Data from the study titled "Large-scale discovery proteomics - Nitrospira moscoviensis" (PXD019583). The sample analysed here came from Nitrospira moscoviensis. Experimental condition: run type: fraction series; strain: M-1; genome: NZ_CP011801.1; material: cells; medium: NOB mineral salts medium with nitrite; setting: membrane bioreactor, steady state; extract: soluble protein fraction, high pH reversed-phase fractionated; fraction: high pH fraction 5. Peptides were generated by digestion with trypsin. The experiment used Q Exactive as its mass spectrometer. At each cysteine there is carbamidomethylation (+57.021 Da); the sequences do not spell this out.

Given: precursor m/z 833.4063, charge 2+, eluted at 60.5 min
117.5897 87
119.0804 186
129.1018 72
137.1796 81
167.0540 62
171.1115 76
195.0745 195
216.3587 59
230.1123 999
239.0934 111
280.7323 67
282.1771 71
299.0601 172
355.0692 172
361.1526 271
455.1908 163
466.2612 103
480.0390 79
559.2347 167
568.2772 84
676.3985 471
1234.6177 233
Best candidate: TQMAPSSTADPLATFK
Match probability: 0.90
Alternative assignments: none
Chemical formula: C72H116N18O25S
Calculated mass: 1664.8080 Da
Precursor error: -6.0 ppm
Bond coverage: 5 of 15
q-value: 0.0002
Measured neutral mass: 1664.798 Da
Residues the ladder does not order: T1-Q2, P5-D10, P11-L12, A13-K16
Matched peaks: 230.1123 b2; 676.3985 y6; 361.1526 b3; 1234.6177 y12; 559.2347 int(PSSTAD); 466.2612 y4; 129.1018 y1-H2O; 282.1771 int(PLA)